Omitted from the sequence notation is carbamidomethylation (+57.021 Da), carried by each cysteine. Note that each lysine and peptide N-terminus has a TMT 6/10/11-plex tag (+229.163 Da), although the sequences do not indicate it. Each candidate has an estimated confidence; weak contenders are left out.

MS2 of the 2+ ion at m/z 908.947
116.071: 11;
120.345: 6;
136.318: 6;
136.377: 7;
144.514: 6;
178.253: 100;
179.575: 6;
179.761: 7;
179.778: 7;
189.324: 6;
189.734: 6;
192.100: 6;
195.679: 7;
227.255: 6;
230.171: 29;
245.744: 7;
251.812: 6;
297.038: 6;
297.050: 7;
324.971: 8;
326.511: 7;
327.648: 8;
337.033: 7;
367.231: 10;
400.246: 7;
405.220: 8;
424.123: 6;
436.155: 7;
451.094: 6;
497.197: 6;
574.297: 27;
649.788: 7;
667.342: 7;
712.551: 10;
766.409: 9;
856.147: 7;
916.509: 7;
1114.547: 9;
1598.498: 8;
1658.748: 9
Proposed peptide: HNEGVYANEPGGTSR, highly likely
PTMs: only the fixed ones | Molecular formula: C73[13C]4H118N23[15N]O27 | Theoretical neutral mass: 1815.8703 Da | Share of listed intensity explained: 21% | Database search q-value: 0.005 | Taxon: Desulfitobacterium hafniense
What each peak is: cleaved tag 230.171, b1 367.231, y6 574.297, b4 667.342, b5 766.409, b8 1114.547

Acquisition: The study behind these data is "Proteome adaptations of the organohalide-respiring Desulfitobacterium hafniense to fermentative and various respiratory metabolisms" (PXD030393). Taxon: Desulfitobacterium hafniense DCB-2. Sample details: strain: DCB-2; material: cells; extract: OFF-Gel peptide fraction; fraction: 05. Proteolysis: trypsin. Mass spectrometer Orbitrap Fusion Lumos, fragmentation HCD.